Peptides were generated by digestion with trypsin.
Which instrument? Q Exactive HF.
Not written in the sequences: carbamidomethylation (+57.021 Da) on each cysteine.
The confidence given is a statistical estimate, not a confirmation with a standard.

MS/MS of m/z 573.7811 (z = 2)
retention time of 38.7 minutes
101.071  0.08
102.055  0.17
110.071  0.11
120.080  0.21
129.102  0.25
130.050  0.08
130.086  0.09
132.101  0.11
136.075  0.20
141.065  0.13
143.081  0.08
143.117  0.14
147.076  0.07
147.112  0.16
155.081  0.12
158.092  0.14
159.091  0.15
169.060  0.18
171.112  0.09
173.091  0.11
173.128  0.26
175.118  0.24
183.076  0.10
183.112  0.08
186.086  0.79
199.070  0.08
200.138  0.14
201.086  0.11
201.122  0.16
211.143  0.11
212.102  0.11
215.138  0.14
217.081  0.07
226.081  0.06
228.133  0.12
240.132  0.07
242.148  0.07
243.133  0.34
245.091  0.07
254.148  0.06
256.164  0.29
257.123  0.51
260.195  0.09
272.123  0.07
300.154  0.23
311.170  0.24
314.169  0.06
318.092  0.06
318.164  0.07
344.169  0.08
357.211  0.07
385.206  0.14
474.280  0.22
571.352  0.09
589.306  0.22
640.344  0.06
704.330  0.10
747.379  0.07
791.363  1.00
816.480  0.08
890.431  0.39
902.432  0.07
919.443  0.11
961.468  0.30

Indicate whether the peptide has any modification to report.
No.

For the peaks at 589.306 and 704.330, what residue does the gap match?
It works out to 115.024, which fits aspartate (D) (residue mass 115.027).

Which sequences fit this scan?
ANAVSDDLWR
Probability correct: 0.99

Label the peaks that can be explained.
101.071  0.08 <unknown>
102.055  0.17 <unknown>
110.071  0.11 <unknown>
120.080  0.21 <unknown>
129.102  0.25 <unknown>
130.050  0.08 <unknown>
130.086  0.09 <unknown>
132.101  0.11 <unknown>
136.075  0.20 <unknown>
141.065  0.13 <unknown>
143.081  0.08 <unknown>
143.117  0.14 <internal AV-CO>
147.076  0.07 <unknown>
147.112  0.16 <unknown>
155.081  0.12 <unknown>
158.092  0.14 <a2>
159.091  0.15 <imm(W)>
169.060  0.18 <b2-NH3>
171.112  0.09 <internal AV>
173.091  0.11 <unknown>
173.128  0.26 <unknown>
175.118  0.24 <y1>
183.076  0.10 <unknown>
183.112  0.08 <unknown>
186.086  0.79 <b2>
199.070  0.08 <unknown>
200.138  0.14 <unknown>
201.086  0.11 <unknown>
201.122  0.16 <unknown>
211.143  0.11 <unknown>
212.102  0.11 <unknown>
215.138  0.14 <unknown>
217.081  0.07 <unknown>
226.081  0.06 <unknown>
228.133  0.12 <unknown>
240.132  0.07 <unknown>
242.148  0.07 <unknown>
243.133  0.34 <unknown>
245.091  0.07 <unknown>
254.148  0.06 <unknown>
256.164  0.29 <unknown>
257.123  0.51 <b3>
260.195  0.09 <unknown>
272.123  0.07 <unknown>
300.154  0.23 <unknown>
311.170  0.24 <unknown>
314.169  0.06 <unknown>
318.092  0.06 <internal SDD>
318.164  0.07 <unknown>
344.169  0.08 <y2-NH3>
357.211  0.07 <unknown>
385.206  0.14 <unknown>
474.280  0.22 <y3>
571.352  0.09 <unknown>
589.306  0.22 <y4>
640.344  0.06 <unknown>
704.330  0.10 <y5>
747.379  0.07 <unknown>
791.363  1.00 <y6>
816.480  0.08 <unknown>
890.431  0.39 <y7>
902.432  0.07 <unknown>
919.443  0.11 <unknown>
961.468  0.30 <y8>

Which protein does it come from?
Aminopeptidase (LOC116303662, A0A6P8IQB2, Actinia tenebrosa), residues 519 to 528.

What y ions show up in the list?
y1, y3, y4, y5, y6, y7 and y8.

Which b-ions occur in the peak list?
b2 and b3.

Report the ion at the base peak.
The m/z 791.363 peak is y6, meaning the last 6 residues (SDDLWR), charge 1+.